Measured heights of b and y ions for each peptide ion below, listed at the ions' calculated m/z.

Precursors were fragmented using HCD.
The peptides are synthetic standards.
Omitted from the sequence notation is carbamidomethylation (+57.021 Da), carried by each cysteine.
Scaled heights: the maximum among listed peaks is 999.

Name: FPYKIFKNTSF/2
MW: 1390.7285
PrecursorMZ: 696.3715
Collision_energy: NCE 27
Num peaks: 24
166.0863 517 y1
245.1284 451 b2
253.1183 237 y2
354.1660 77 y3
408.1918 206 b3
468.2089 85 y4
492.7793 122 y8++
519.7922 63 b8++
536.2867 233 b4
570.3160 259 b9++
574.3110 172 y9++
596.3038 348 y5
613.8320 594 b10++
622.8373 999 y10++
649.3708 281 b5
743.3723 516 y6
796.4392 155 b6
856.4564 533 y7
924.5342 143 b7
984.5513 397 y8
1038.5771 80 b8
1139.6248 74 b9
1147.6146 420 y9
1244.6674 65 y10

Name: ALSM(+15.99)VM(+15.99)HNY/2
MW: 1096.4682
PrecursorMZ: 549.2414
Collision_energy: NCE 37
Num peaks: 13
182.0812 375 y1
185.1284 716 b2
272.1605 145 b3
296.1241 205 y2
340.1471 21 y5++
413.6648 18 y6++
419.1959 36 b4
433.1830 999 y3
457.1808 33 y7++
580.2184 334 y4
679.2868 292 y5
826.3222 96 y6
913.3542 308 y7

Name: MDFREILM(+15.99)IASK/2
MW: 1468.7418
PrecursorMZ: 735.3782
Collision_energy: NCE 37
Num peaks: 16
147.1128 703 y1
234.1448 999 y2
247.0747 91 b2
305.1819 559 y3
396.6891 63 b6++
418.2660 143 y4
453.2311 125 b7++
526.7488 181 b8++
550.2442 108 b4
612.3445 148 y10++
679.2868 145 b5
792.3709 361 b6
905.4550 628 b7
920.5121 56 y8
1052.4904 437 b8
1165.5745 115 b9

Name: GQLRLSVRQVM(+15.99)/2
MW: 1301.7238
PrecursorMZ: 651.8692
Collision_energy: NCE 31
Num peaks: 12
166.0532 999 y1
186.0873 158 b2
265.1216 164 y2
455.2725 73 b4
455.7827 260 b8++
502.7871 43 y8++
519.8120 159 b9++
549.2814 45 y4
569.3462 392 b10++
735.3818 111 y6
754.4570 99 b7
848.4658 127 y7

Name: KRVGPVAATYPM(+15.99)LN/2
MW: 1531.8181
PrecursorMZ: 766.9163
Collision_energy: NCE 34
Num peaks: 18
133.0608 163 y1
246.1448 204 y2
285.2033 41 b2
390.2480 29 b8++
393.1802 86 y3
440.7718 50 b9++
490.2330 698 y4
522.3035 103 b10++
570.8298 138 b11++
637.4144 115 b6
644.3475 163 b12++
653.2963 80 y5
700.8896 78 b13++
708.4515 138 b7
779.4886 153 b8
880.5363 211 b9
1043.5996 999 b10
1287.6877 53 b12

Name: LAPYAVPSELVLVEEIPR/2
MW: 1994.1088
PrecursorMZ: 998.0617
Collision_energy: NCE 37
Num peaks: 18
175.1190 54 y1
185.1284 27 b2
272.1717 116 y2
282.1812 23 b3
385.2558 77 y3
445.2445 57 b4
514.2984 62 y4
516.2817 83 b5
643.3409 32 y5
742.4094 47 y6
855.4935 63 y7
954.5618 47 y8
1067.6459 64 y9
1283.7206 41 y11
1380.7733 999 y12
1479.8417 87 y13
1481.8250 33 b14
1550.8788 50 y14

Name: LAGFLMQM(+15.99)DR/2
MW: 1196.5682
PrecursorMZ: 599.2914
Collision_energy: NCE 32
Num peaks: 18
175.1190 182 y1
185.1284 494 b2
242.1499 444 b3
290.1459 68 y2
348.6438 43 y5++
389.2183 200 b4
405.1859 99 y6++
437.1813 134 y3
478.7201 50 y7++
502.3024 21 b5
507.2308 14 y8++
542.7493 16 y9++
565.2399 456 y4
696.2803 999 y5
809.3644 701 y6
956.4329 126 y7
1013.4543 609 y8
1084.4915 206 y9

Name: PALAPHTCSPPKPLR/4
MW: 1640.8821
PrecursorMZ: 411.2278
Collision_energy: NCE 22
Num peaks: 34
169.0972 184 b2
175.1190 66 y1
193.1315 235 y3++
282.1812 49 b3
288.2030 34 y2
294.1686 235 b6++
344.6925 58 b7++
352.5271 25 y9+++
353.2183 44 b4
354.2318 80 y6++
385.2558 999 y3
398.2134 75 y10+++
419.8851 185 b12+++
424.7078 28 b8++
430.5643 748 y11+++
450.2711 110 b5
452.2361 40 b13+++
454.2433 203 y12+++
468.2238 664 b9++
477.7631 125 y8++
489.9308 22 b14+++
491.9380 695 y13+++
513.3508 46 y4
515.6171 897 y14+++
516.7502 110 b10++
528.2869 473 y9++
565.2766 33 b11++
596.8164 64 y10++
610.4035 72 y5
629.3240 30 b12++
645.3428 241 y11++
680.8613 66 y12++
794.4883 24 y7
935.4404 24 b9

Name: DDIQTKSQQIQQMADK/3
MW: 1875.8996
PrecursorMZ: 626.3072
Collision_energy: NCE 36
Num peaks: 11
147.1128 999 y1
231.0612 588 b2
262.1397 648 y2
333.1768 554 y3
344.1452 403 b3
464.2173 475 y4
592.2759 206 y5
720.3345 821 y6
833.4186 466 y7
961.4772 434 y8
1176.5677 419 y10

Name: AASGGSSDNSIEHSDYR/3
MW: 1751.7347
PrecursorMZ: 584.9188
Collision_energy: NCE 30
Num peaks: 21
143.0815 524 b2
175.1190 539 y1
230.1135 156 b3
287.1350 222 b4
338.1823 999 y2
339.1537 39 y5++
344.1565 100 b5
453.2092 61 y3
460.2170 36 y7++
540.2413 170 y4
560.7545 108 y9++
618.2680 140 y10++
661.7840 345 y11++
677.3002 247 y5
705.3000 301 y12++
733.8107 393 y13++
762.3215 679 y14++
805.8375 865 y15++
806.3428 990 y6
919.4268 89 y7
1006.4589 61 y8

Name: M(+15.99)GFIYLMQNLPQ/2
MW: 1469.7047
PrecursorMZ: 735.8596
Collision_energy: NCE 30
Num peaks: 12
147.0764 141 y1
205.0641 32 b2
244.1292 999 y2
352.1326 102 b3
357.2133 43 y3
465.2166 32 b4
628.2800 58 b5
741.3640 68 b6
872.4045 31 b7
1000.4631 18 b8
1114.5060 45 b9
1227.5901 35 b10

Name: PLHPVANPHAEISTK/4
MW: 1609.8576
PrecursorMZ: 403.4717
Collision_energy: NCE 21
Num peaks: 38
147.1128 54 y1
174.6051 48 b3++
211.1441 7 b2
248.1605 15 y2
272.6657 61 b5++
308.1843 20 b6++
321.8435 157 b9+++
324.6818 11 y6++
335.1925 24 y3
345.5225 64 b10+++
348.2030 236 b3
365.2057 60 b7++
388.5367 55 b11+++
393.2112 34 y7++
413.7321 19 b8++
421.8946 999 y12+++
426.2314 7 b12+++
441.7376 158 y8++
445.2558 6 b4
448.2766 43 y4
455.2421 9 b13+++
467.5809 33 y13+++
482.2616 16 b9++
498.7591 24 y9++
505.2756 109 y14+++
517.7802 6 b10++
534.2776 276 y10++
577.3192 59 y5
582.3015 53 b11++
583.8118 60 y11++
615.3613 9 b6
632.3383 158 y12++
638.8435 55 b12++
648.3563 166 y6
682.3595 37 b13++
729.4042 30 b7
785.4152 10 y7
882.4680 26 y8

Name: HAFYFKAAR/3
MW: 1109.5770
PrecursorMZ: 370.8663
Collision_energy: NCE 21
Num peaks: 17
159.1002 13 y3++
175.1190 98 y1
209.1033 197 b2
223.1477 132 y4++
246.1561 137 y2
296.6819 72 y5++
317.1932 999 y3
356.1717 203 b3
378.2136 57 y6++
433.2214 40 b7++
445.2881 525 y4
451.7478 200 y7++
487.2664 374 y8++
519.2350 549 b4
592.3566 124 y5
666.3035 282 b5
755.4199 58 y6